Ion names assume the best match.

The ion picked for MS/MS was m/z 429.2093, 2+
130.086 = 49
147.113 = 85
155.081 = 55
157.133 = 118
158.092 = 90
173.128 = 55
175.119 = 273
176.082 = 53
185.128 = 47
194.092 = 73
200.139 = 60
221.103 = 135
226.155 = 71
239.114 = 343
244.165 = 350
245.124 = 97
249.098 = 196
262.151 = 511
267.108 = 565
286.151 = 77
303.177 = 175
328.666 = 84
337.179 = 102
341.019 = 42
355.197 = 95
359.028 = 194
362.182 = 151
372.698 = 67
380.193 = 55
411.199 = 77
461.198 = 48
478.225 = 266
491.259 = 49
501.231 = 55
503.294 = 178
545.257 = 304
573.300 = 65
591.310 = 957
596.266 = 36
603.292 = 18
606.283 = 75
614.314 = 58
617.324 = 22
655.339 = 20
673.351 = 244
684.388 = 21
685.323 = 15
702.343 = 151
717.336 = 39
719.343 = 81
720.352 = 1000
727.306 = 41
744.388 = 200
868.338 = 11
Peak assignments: 175.119 is y1, 262.151 is y2, 478.225 is y4, 591.310 is y5, 720.352 is y6, 267.108 is b2, 380.193 is b3, 596.266 is b5, 158.092 is y1-NH3, 245.124 is y2-NH3, 461.198 is y4-NH3, 573.300 is y5-H2O, 702.343 is y6-H2O, 249.098 is b2-H2O, 362.182 is b3-H2O, 239.114 is a2
Putative peptide: HEISESR
Estimated confidence: 99%
Modifications: none | Chemical formula: C34H56N12O14 | Precursor error: +0.2 ppm | Matched intensity: 58% | Cleavages seen: 5 of 6 | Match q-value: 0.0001 | Precursor neutral mass: 856.404 Da | Order not fixed by the main ion series: S4-E5

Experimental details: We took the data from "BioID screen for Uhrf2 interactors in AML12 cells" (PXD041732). Source species: Mus musculus. Sample conditions: strain: AML12; material: hepatocyte cell line cells; genotype: doxycycline-inducible Uhrf2-BioID; treatment: doxycycline + MG-132; dose: doxycycline 10 ug/ml, MG-132 5 uM; medium: DMEM, 10% FBS, 1% penicillin/streptomycin, 50 uM biotin; extract: streptavidin pull-down of biotinylated proteins. Enzyme: trypsin. Analysis was carried out on Q Exactive HF.